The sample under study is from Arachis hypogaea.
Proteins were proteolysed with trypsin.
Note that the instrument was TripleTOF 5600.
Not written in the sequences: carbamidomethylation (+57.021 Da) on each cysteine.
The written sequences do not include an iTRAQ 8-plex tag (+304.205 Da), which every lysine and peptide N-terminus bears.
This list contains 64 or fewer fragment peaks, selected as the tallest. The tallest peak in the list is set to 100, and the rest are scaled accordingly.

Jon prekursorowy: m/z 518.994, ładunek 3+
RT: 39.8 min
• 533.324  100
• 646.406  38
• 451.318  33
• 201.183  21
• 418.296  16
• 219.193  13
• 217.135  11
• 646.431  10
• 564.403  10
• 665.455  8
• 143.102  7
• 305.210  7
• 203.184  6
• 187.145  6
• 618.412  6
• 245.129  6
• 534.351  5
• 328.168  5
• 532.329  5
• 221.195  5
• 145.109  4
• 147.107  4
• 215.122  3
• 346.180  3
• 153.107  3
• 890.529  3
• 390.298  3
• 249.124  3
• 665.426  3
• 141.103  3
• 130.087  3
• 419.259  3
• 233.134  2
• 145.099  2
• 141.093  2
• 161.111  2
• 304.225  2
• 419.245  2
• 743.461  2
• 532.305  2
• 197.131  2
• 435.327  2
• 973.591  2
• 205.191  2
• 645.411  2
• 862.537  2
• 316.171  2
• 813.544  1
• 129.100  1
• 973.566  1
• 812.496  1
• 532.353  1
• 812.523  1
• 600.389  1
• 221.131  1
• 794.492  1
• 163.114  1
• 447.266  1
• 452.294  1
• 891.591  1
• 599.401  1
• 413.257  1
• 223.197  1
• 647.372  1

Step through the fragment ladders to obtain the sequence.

For the precursor at m/z 518.994 in charge state 3+, the neutral mass is 1553.960 Da.

Here is the y series, read from the C-terminus and starting from water plus a proton (19.018):
y1 451.318: +432.300 = K(+304.21)
y2 564.403: +113.085 = L/I
y3 665.455: +101.052 = T
y4 812.523: +147.068 = F
Gap from the last y ion to MH+: 742.44 = an unread stretch

b ladder as read from the N-terminus, with a proton (1.007) as the base:
b1 418.296: +417.289 = L/I with the terminal +304.21
b2 533.324: +115.028 = D
b3 646.406: +113.082 = L/I
b4 743.461: +97.055 = P
b5 890.529: +147.068 = F
Remainder from the last b ion to MH+ minus water: 646.43 = an unread stretch

The sequence assigned to this spectrum is LDLPFTLK, and its computed mass is 1553.964 Da. Note that the steps do not separate L from I.

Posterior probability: 99%
Ion assignments:
451.318: y_1 +K
564.403: y_2 +L
665.455: y_3 +T
812.523: y_4 +F
418.296: b_1 +L
533.324: b_2 +D
646.406: b_3 +L
743.461: b_4 +P
890.529: b_5 +F
973.566: b_6-18
390.298: a_1
618.412: a_3
862.537: a_5
217.135: internal-PF-28
245.129: internal-PF
249.124: internal-FT
305.210: intact tag